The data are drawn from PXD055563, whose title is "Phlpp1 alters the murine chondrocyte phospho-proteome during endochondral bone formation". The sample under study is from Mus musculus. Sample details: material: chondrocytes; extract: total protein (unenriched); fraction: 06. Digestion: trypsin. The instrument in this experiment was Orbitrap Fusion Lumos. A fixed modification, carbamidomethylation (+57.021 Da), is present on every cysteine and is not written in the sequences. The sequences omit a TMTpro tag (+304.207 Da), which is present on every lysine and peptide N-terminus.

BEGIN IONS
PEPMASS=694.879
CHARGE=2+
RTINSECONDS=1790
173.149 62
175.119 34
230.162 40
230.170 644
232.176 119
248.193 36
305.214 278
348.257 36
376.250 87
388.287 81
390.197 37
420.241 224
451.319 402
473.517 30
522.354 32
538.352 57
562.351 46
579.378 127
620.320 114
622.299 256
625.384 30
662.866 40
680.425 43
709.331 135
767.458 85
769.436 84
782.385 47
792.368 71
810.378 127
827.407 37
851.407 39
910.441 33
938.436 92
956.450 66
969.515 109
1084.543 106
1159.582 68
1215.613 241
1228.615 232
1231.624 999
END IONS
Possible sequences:
#1 DSDSTQK (prob. 0.99)
Modifications: only the fixed ones; Formula: C45[13C]14H99N11[15N]4O22; Explained intensity: 38%; Residues whose order the peaks leave open: S2-D3
Identified fragments:
305.214 → intact tag
420.241 → b(1)
451.319 → y(1)
562.351 → y(2)-NH3
579.378 → y(2)
622.299 → b(3)
680.425 → y(3)
709.331 → b(4)
767.458 → y(4)
782.385 → a(5)
792.368 → b(5)-H2O
810.378 → b(5)
910.441 → a(6)
938.436 → b(6)
969.515 → y(6)
Apparently also in the isolation window: AEDGSSSK (2+), giving y(2) 538.352, b(3) 620.320, y(3) 625.384, y(5) 769.436, b(6) 851.407